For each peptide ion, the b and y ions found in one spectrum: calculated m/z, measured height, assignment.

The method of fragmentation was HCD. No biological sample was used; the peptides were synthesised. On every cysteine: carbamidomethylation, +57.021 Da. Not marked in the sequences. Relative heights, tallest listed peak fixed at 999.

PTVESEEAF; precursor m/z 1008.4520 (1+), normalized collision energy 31
```
166.086 | 60 y1
199.108 | 589 b2
237.123 | 50 y2
298.176 | 470 b3
427.219 | 999 b4
514.251 | 320 b5
643.293 | 370 b6
772.336 | 460 b7
843.373 | 210 b8
```

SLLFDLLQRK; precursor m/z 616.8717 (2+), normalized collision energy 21
```
147.113 | 300 y1
201.123 | 370 b2
303.214 | 200 y2
314.207 | 440 b3
431.272 | 120 y3
460.272 | 410 y7++
461.276 | 240 b4
516.814 | 999 y8++
543.819 | 140 b9++
544.357 | 210 y4
576.303 | 440 b5
657.441 | 559 y5
689.387 | 130 b6
772.468 | 290 y6
919.536 | 460 y7
1032.620 | 230 y8
```

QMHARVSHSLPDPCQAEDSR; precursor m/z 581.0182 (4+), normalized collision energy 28
```
175.119 | 20 y1
262.151 | 320 y2
353.162 | 10 y6++
377.178 | 100 y3
453.891 | 60 b12+++
474.235 | 30 b8++
481.703 | 240 y8++
486.242 | 90 b13+++
506.221 | 280 y4
517.751 | 80 b9++
539.586 | 10 b14+++
574.293 | 230 b10++
577.258 | 629 y5
582.272 | 20 b15+++
587.743 | 30 y10++
605.951 | 30 b16+++
622.819 | 20 b11++
680.333 | 999 b12++
687.307 | 70 b18+++
705.316 | 490 y6
728.859 | 150 b13++
808.875 | 140 b14++
810.404 | 20 b7
865.347 | 100 y7
872.904 | 40 b15++
962.400 | 50 y8
1147.579 | 50 b10
```

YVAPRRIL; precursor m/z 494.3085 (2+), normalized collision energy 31
```
132.102 | 89 y1
263.139 | 999 b2
327.724 | 200 y5++
334.176 | 111 b3
363.243 | 266 y6++
372.219 | 466 b6++
401.287 | 89 y3
412.777 | 155 y7++
428.761 | 67 b7++
654.441 | 133 y5
725.478 | 200 y6
743.431 | 44 b6
824.547 | 44 y7
```

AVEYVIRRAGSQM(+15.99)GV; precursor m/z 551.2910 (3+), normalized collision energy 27
```
118.086 | 60 y1
171.113 | 200 b2
175.108 | 130 y2
300.155 | 30 b3
322.143 | 30 y3
545.793 | 10 y10++
595.327 | 40 y11++
601.836 | 10 b11++
665.865 | 270 b12++
676.859 | 190 y12++
739.383 | 320 b13++
741.380 | 999 y13++
767.893 | 260 b14++
790.914 | 50 y14++
```

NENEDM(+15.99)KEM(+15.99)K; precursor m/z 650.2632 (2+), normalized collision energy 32
```
147.113 | 559 y1
244.093 | 999 b2
294.148 | 549 y2
358.136 | 190 b3
407.178 | 40 y6++
471.699 | 40 y7++
487.178 | 130 b4
528.720 | 440 y8++
551.286 | 170 y4
593.242 | 180 y9++
602.205 | 80 b5
698.321 | 230 y5
813.348 | 370 y6
877.336 | 30 b7
942.391 | 240 y7
1006.378 | 110 b8
1056.434 | 420 y8
```

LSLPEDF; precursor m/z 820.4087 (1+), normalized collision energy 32
```
166.086 | 80 y1
201.123 | 40 b2
281.113 | 70 y2
410.156 | 70 y3
507.209 | 999 y4
620.293 | 110 y5
```

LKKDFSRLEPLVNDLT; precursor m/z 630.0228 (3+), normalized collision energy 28
```
120.066 | 210 y1
233.150 | 50 y2
242.186 | 50 b2
485.308 | 10 b4
559.322 | 90 b9++
607.848 | 40 b10++
664.390 | 400 b11++
713.924 | 390 b12++
770.946 | 110 b13++
828.459 | 999 b14++
885.001 | 200 b15++
1117.636 | 40 b9
```

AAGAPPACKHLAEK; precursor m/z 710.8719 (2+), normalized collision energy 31
```
143.081 | 40 b2
147.113 | 10 y1
200.103 | 210 b3
271.140 | 110 b4
276.155 | 20 y2
347.193 | 40 y3
368.193 | 20 b5
460.277 | 30 y4
527.279 | 100 y9++
575.805 | 999 y10++
597.336 | 30 y5
611.324 | 30 y11++
637.819 | 30 b13++
639.835 | 50 y12++
675.353 | 30 y13++
885.461 | 20 y7
956.498 | 20 y8
1053.551 | 150 y9
1074.551 | 20 b11
1150.604 | 400 y10
```

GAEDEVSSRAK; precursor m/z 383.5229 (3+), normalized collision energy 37
```
129.066 | 220 b2
147.113 | 30 y1
218.150 | 40 y2
231.145 | 10 y4++
274.661 | 80 y5++
324.195 | 40 y6++
374.251 | 30 y3
446.230 | 10 y8++
461.283 | 200 y4
548.315 | 999 y5
647.383 | 300 y6
776.426 | 70 y7
891.453 | 30 y8
```

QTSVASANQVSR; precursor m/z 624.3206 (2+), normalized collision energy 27
```
175.119 | 42 y1
230.114 | 270 b2
262.151 | 146 y2
317.146 | 62 b3
361.219 | 83 y3
416.214 | 62 b4
416.717 | 62 y8++
487.251 | 42 b5
489.278 | 62 y4
603.321 | 208 y5
674.358 | 270 y6
761.390 | 791 y7
832.427 | 999 y8
931.496 | 166 y9
1018.528 | 520 y10
1119.575 | 42 y11
```

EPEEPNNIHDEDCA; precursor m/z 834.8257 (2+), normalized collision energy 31
```
227.103 | 100 b2
250.086 | 280 y2
356.145 | 140 b3
365.113 | 60 y3
485.188 | 90 b4
592.735 | 300 y10++
746.241 | 390 y6
859.325 | 110 y7
973.368 | 90 y8
1087.411 | 110 y9
1184.464 | 999 y10
1313.506 | 50 y11
```

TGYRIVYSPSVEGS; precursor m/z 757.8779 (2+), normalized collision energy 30
```
106.050 | 150 y1
159.076 | 30 b2
163.071 | 70 y2
292.114 | 150 y3
391.182 | 70 y4
470.748 | 90 b8++
478.241 | 90 b4
519.274 | 50 b9++
562.790 | 150 b10++
575.267 | 400 y6
591.325 | 100 b5
612.325 | 40 b11++
690.393 | 390 b6
853.457 | 599 b7
940.489 | 999 b8
1124.573 | 470 b10
1193.616 | 40 y11
1223.642 | 450 b11
1352.684 | 80 b12
```

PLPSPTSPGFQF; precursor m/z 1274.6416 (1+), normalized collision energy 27
```
211.144 | 30 b2
294.145 | 20 y2
308.197 | 20 b3
395.229 | 40 b4
441.213 | 10 y3
492.282 | 10 b5
593.329 | 50 b6
595.287 | 629 y5
680.361 | 250 b7
682.320 | 200 y6
777.414 | 20 b8
834.436 | 30 b9
880.420 | 539 y8
967.452 | 50 y9
981.504 | 120 b10
1064.505 | 999 y10
1109.563 | 160 b11
1177.589 | 80 y11
```